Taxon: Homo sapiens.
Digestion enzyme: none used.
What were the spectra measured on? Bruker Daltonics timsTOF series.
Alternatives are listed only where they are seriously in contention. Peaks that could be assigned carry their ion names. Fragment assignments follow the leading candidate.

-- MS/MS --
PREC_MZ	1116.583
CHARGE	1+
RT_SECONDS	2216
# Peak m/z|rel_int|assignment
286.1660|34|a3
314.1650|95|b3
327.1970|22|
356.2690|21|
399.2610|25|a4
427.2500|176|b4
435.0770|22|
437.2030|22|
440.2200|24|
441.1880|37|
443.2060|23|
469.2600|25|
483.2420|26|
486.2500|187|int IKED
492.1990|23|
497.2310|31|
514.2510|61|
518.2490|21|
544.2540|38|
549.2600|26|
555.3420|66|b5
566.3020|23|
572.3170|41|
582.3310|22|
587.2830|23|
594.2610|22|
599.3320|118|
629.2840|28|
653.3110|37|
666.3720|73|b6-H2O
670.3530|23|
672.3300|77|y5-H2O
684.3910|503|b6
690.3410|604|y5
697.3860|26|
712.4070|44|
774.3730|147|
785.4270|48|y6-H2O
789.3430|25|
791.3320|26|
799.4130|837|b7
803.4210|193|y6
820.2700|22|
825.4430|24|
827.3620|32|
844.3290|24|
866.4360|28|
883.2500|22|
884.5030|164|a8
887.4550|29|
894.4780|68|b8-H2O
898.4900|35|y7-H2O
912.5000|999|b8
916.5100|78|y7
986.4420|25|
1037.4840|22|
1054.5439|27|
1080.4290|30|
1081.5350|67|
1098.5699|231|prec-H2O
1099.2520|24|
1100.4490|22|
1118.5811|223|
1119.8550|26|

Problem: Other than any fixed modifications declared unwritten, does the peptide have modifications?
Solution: The answer is no.

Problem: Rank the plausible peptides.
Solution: AEIIKEDLW (confident)

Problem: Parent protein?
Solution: Testis-specific Y-encoded-like protein 1 (TSPYL1, Q9H0U9), residues 393 to 401.

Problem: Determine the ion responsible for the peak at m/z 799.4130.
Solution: m/z 799.4130 is assigned as b7, that is, the first 7 residues (AEIIKED), charge 1+.